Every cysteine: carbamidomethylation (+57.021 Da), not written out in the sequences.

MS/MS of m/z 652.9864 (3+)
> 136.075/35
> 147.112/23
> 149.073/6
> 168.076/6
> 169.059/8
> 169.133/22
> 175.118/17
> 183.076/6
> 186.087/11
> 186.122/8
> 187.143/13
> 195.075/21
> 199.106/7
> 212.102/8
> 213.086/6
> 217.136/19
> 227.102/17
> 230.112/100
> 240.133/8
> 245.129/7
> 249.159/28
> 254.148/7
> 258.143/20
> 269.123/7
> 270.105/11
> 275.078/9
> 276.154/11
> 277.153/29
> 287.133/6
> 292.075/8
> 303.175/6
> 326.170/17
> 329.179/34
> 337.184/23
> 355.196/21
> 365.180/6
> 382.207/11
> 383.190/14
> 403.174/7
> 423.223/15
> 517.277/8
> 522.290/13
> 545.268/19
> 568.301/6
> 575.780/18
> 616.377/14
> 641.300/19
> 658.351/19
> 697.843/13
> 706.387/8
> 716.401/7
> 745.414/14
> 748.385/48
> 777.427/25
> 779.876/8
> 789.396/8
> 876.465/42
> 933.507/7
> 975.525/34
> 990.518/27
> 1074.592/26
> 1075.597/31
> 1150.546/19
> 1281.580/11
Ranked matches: {"QGTLYLMCGGKPEVFEK": "very strong"}
Mods: only the fixed ones
Elemental formula: C87H137N21O26S2
Precursor error: -5.7 ppm
Share of listed intensity explained: 55%
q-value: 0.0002
Species: Nitrospira moscoviensis
Neutral mass: 1955.937 Da
Peak annotations: 748.385 -> y6 | 136.075 -> imm(Y) | 277.153 -> internal-LY | 249.159 -> internal-LY-CO | 990.518 -> y9 | 337.184 -> internal-KPE-H2O | 147.112 -> y1 | 355.196 -> internal-KPE | 258.143 -> y2-H2O | 1150.546 -> y10 | 217.136 -> internal-LM-CO | 658.351 -> b6-H2O | 545.268 -> b5-H2O | 641.300 -> y11^2 | 575.780 -> y10^2 | 326.170 -> y5^2 | 227.102 -> internal-PE | 423.223 -> y3 | 383.190 -> b4-NH3 | 522.290 -> y4 | 697.843 -> y12^2 | 382.207 -> b4-H2O | 1281.580 -> y11 | 186.087 -> b2 | 270.105 -> b3-NH3 | 276.154 -> y2 | 275.078 -> internal-CGG | 169.059 -> b2-NH3 | 789.396 -> b7-H2O | 186.122 -> internal-GK | 292.075 -> internal-MC | 269.123 -> b3-H2O | 403.174 -> internal-CGGK | 933.507 -> y8 | 199.106 -> internal-PE-CO | 245.129 -> internal-LM | 287.133 -> b3 | 168.076 -> b2-H2O

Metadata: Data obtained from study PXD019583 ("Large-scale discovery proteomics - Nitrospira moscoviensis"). Material from Nitrospira moscoviensis was analysed. Sample details: run type: fraction series; strain: M-1; genome: NZ_CP011801.1; material: cells; medium: NOB mineral salts medium with nitrite; setting: membrane bioreactor, steady state; extract: soluble protein fraction, high pH reversed-phase fractionated; fraction: high pH fraction 5. Protease for the digest: trypsin. The instrument used was Q Exactive.